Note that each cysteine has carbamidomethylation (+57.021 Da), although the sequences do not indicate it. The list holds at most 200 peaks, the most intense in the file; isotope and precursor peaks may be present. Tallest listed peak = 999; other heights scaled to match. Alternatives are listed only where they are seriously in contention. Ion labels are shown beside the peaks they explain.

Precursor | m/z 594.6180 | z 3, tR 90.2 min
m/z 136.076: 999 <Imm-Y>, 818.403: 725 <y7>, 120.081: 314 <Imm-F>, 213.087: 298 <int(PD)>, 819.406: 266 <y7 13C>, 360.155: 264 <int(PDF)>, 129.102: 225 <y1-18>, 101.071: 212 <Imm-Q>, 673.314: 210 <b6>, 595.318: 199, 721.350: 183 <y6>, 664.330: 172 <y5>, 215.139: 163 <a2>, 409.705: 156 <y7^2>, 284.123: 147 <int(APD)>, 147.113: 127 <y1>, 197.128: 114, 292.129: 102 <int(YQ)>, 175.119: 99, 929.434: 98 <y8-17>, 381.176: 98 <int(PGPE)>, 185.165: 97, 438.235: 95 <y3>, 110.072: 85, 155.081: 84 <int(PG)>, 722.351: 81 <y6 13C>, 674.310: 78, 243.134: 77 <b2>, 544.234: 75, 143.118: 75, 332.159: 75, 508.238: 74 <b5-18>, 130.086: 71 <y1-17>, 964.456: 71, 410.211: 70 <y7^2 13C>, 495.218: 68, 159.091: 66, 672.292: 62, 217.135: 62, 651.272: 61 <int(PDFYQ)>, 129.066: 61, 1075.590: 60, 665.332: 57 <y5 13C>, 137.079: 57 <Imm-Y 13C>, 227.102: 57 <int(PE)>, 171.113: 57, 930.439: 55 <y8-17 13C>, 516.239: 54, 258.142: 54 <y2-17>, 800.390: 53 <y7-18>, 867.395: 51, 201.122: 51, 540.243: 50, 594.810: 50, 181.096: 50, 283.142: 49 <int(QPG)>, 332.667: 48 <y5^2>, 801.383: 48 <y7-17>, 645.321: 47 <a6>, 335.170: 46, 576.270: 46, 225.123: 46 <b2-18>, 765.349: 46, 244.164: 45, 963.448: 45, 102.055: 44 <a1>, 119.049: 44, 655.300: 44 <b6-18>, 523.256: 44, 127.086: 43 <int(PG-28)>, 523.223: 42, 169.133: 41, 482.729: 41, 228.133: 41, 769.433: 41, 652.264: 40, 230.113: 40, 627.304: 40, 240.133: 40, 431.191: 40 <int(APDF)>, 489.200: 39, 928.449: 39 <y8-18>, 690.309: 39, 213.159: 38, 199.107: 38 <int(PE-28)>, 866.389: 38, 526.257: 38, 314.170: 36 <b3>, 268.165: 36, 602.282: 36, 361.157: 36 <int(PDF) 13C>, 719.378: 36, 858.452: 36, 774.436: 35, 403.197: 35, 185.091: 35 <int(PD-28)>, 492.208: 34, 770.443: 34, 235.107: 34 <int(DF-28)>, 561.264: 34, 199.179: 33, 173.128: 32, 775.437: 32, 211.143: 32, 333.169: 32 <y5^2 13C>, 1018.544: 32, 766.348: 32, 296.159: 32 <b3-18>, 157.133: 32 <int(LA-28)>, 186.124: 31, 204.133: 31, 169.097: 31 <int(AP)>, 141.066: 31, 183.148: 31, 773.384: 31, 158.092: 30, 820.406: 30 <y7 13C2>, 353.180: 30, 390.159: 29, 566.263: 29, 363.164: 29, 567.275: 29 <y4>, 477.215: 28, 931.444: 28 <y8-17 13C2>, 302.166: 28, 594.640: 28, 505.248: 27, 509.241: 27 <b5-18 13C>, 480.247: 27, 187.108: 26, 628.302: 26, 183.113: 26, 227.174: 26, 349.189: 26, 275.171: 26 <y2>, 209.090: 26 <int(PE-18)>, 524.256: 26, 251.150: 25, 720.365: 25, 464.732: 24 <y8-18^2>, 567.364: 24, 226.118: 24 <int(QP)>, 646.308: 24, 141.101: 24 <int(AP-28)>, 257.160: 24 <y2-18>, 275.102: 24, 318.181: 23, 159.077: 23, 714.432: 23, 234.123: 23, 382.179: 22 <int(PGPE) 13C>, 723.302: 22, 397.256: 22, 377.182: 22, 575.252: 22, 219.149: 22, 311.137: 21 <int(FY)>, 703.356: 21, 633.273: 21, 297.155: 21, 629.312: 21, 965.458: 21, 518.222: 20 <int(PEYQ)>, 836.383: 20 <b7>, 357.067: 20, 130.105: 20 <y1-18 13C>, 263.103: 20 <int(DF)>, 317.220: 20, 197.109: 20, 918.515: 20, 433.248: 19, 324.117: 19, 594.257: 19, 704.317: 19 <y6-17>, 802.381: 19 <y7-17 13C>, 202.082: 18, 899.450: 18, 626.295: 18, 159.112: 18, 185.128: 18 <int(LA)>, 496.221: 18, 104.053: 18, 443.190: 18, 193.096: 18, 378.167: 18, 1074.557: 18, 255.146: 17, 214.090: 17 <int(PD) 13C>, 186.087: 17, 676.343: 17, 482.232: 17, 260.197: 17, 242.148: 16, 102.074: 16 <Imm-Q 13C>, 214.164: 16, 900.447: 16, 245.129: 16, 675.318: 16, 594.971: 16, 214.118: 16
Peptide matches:
1. ELAPDFYQPGPEYQK (high, 99%)
Chemical formula: C83H116N18O26 | Monoisotopic mass: 1780.8308 Da | Explained intensity: 60% | Cleavages seen: 11 of 14 | Protein's organism: Mus musculus | Residues the ladder does not order: E1-L2, P4-F6

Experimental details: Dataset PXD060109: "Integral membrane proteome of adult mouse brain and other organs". The sample originates from Mus musculus. Sample conditions: genotype: wild type; material: bladder; extract: integral membrane fraction (carbonate-extracted); time: adult. Proteolysis was carried out with trypsin.